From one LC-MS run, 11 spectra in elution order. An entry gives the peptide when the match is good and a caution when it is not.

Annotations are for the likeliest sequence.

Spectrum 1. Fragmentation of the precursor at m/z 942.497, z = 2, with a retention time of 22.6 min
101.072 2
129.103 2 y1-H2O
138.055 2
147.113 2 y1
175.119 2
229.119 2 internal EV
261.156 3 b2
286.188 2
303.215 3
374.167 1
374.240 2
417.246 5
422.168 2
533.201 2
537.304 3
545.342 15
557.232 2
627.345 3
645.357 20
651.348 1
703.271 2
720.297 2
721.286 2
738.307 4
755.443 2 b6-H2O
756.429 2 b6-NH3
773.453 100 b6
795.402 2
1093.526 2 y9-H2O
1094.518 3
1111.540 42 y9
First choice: LFEKVREVC(+57.02)PNVHEK
Estimated confidence: 30%
Competing matches: LGTVYEKFVTQEDLNK (confidence 15%); anything else (confidence 55%)

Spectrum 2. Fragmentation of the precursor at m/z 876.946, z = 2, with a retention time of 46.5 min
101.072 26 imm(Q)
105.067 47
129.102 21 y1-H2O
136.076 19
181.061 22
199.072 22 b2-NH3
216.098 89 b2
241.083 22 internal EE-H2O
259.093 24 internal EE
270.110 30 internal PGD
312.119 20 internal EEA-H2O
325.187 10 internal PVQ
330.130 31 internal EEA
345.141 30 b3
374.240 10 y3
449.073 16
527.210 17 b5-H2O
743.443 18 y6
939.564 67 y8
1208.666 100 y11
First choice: SQEEAPGDPVQQLNLK
Estimated confidence: 90%
PTMs: none
Molecular formula: C74H121N21O28
Explained intensity: 84%
Protein's organism: Equus caballus

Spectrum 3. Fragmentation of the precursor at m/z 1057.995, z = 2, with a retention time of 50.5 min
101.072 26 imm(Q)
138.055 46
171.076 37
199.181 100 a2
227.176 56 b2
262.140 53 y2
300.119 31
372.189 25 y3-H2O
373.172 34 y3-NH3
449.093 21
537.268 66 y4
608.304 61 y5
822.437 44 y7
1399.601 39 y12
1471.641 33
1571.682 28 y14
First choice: LISTETAC(+57.02)GC(+57.02)EATLAFQDK
Estimated confidence: 90%
PTMs: carbamidomethylation on C8 and carbamidomethylation on C10
Molecular formula: C88H143N23O33S2
Explained intensity: 76%
Protein's organism: Equus caballus

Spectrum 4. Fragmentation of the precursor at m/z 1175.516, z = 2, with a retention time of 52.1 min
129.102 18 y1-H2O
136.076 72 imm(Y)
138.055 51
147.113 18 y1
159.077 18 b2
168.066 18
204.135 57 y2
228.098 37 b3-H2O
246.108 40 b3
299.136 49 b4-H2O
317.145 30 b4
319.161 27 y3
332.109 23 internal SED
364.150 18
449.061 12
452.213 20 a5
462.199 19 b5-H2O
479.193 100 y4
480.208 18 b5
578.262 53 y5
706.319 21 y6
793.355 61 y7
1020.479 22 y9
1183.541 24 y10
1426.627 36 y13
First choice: TGSAYSEDLGADYNLSQVC(+57.02)DGK
Estimated confidence: 99%
PTMs: carbamidomethylation on C19
Molecular formula: C97H148N26O40S
Explained intensity: 88%
Protein's organism: Equus caballus

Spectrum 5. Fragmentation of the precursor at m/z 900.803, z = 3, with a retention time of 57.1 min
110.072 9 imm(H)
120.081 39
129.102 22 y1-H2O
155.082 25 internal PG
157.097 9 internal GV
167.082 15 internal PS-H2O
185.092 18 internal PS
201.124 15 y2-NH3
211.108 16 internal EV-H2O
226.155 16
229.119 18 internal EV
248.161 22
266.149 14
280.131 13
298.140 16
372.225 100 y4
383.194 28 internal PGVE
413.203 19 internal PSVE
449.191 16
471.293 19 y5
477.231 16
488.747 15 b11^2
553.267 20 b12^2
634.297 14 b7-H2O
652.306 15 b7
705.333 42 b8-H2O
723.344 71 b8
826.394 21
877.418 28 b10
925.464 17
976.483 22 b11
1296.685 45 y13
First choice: GAHGEVTAPGVEVSLPSVEVDAQVPGAK
Estimated confidence: 90%
PTMs: none
Molecular formula: C117H190N32O41
Explained intensity: 75%

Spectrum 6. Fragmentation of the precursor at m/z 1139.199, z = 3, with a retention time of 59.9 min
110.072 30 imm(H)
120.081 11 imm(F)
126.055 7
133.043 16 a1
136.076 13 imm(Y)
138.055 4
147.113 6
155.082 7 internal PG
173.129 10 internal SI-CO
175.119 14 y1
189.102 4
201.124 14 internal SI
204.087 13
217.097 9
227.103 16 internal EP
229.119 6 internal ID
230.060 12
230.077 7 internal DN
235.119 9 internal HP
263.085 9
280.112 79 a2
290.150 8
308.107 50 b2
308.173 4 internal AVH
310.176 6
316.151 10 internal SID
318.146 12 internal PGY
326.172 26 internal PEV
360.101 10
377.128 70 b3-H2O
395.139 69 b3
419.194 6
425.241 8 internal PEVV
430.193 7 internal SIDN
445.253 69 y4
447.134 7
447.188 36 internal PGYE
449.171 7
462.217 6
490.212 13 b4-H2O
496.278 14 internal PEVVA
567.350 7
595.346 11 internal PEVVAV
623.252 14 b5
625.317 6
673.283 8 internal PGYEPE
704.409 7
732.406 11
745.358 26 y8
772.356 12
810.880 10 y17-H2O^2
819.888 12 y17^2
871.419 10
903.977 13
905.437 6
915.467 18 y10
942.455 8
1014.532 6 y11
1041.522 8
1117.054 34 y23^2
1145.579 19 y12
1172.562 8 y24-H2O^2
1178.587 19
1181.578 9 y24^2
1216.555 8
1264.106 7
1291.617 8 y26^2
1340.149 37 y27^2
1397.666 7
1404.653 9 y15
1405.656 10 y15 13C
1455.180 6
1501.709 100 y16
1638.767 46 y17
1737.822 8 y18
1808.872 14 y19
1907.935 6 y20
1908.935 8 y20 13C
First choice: C(+57.02)FSIDNPGYEPEVVAVHPSGDMVAVGGADGNVR
Estimated confidence: 99%
PTMs: carbamidomethylation on C1
Molecular formula: C146H223N41O50S2
Explained intensity: 81%
Protein's organism: Equus caballus

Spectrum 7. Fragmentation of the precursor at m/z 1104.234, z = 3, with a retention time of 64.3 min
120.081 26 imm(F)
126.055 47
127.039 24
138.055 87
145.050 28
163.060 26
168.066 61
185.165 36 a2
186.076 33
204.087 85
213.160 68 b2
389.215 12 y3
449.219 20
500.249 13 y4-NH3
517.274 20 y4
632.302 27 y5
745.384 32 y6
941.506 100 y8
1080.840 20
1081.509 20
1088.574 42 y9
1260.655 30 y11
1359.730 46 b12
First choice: IVIFTQGRDDTIM(+15.99)ATGSEVTAFPVLDQNQK
Estimated confidence: 90%
PTMs: oxidation on M13
Molecular formula: C144H232N38O49S
Explained intensity: 50%

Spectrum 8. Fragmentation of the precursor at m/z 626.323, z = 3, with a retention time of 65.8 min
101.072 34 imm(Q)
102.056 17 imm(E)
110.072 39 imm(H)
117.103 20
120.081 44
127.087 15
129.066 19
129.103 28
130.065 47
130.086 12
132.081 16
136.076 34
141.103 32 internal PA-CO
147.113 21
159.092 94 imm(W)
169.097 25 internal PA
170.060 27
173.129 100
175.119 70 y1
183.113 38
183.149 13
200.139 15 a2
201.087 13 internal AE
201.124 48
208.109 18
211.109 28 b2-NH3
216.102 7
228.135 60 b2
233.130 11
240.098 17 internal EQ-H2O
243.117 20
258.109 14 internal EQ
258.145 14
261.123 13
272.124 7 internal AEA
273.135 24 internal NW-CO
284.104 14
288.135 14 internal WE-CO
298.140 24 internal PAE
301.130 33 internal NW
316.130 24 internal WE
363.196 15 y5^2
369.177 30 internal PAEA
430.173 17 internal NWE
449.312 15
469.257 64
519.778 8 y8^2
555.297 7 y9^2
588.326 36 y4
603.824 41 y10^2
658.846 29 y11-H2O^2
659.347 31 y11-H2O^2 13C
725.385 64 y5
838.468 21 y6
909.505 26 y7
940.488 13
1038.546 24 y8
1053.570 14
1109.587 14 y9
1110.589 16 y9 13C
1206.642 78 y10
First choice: INWEQPAEAIHNWIR
Estimated confidence: 99%
PTMs: none
Molecular formula: C86H125N25O23
Explained intensity: 60%
Protein's organism: Equus caballus

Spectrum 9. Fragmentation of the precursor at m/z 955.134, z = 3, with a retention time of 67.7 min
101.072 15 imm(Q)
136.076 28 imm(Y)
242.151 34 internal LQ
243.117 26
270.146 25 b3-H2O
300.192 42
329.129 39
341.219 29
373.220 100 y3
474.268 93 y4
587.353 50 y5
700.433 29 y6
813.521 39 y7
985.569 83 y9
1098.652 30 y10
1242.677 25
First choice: SSLQYSSPAPDGC(+57.02)GEQTLGDLLLTPTR
Estimated confidence: 90%
PTMs: carbamidomethylation on C13
Molecular formula: C121H195N33O45S
Explained intensity: 76%

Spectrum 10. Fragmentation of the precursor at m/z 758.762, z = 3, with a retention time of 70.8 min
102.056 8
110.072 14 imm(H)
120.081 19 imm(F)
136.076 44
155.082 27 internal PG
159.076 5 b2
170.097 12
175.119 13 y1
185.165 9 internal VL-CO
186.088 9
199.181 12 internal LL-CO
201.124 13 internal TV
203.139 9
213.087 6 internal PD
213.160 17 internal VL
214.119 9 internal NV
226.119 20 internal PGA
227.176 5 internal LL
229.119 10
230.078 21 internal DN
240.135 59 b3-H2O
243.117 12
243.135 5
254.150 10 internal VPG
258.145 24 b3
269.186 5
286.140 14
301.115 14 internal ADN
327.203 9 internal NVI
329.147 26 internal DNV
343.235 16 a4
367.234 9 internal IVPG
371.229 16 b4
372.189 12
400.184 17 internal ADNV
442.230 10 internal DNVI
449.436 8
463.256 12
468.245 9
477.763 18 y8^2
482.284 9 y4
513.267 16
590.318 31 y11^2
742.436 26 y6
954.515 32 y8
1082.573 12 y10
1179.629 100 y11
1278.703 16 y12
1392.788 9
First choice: GTVLLADNVIVPGAPDFLAHVR
Estimated confidence: 90%
PTMs: none
Molecular formula: C104H168N28O29
Explained intensity: 77%

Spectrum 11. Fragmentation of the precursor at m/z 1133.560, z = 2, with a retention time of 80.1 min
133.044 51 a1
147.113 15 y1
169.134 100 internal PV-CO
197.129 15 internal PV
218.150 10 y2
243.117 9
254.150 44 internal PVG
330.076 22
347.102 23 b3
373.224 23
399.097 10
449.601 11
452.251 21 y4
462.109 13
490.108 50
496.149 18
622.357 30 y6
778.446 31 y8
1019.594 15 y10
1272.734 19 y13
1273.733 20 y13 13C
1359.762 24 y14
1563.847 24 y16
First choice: C(+57.02)DAC(+57.02)PVGFSGPVLQGVGISFAK
Estimated confidence: 90%
PTMs: carbamidomethylation on C1 and carbamidomethylation on C4
Molecular formula: C100H156N26O30S2
Explained intensity: 74%
Protein's organism: Equus caballus

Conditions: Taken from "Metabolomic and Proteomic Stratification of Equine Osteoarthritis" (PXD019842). The sample under study is from Equus caballus. Sample conditions: material: synovial fluid; extract: ProteoMiner depleted. Proteins were digested with trypsin. For these measurements the instrument was Q Exactive.